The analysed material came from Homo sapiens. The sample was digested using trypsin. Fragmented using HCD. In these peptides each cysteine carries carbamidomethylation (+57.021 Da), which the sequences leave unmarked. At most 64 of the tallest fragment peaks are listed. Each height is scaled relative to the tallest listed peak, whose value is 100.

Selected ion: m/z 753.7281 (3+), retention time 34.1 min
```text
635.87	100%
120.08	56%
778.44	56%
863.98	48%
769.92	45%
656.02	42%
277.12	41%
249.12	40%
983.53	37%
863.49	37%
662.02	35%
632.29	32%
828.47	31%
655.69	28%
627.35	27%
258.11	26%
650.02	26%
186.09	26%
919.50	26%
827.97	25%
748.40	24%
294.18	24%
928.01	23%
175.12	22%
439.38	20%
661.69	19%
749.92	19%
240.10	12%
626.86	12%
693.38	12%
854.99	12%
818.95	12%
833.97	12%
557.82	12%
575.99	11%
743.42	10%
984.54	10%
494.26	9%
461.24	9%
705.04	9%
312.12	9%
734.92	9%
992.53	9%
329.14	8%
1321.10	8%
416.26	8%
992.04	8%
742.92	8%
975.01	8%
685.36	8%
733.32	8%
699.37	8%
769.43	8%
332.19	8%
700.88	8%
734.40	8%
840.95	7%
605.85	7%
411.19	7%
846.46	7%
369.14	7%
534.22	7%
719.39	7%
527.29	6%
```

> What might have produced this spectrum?
FEQEAVAVDSNLRVRELQR
Reliability: 99%

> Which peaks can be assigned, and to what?
mz,ion
120.08,immonium F
175.12,y1
240.10,EQ-H2O internal
249.12,a2
258.11,EQ internal
277.12,b2
329.14,QEA internal
416.26,y3
527.29,y4-H2O
534.22,b4
626.86,y10-H2O++
627.35,y10-NH3++
635.87,y10++
661.69,y17+++
662.02,y17+++ iso1
693.38,y11++
734.40,y12-NH3++
742.92,y12++
743.42,y12++ iso1
769.43,y13-H2O++
769.92,y13-NH3++
778.44,y13++
827.97,y14++
828.47,y14++ iso1
863.49,y15++
863.98,y15++ iso1
919.50,y16-NH3++
928.01,y16++
983.53,y17-NH3++
992.04,y17++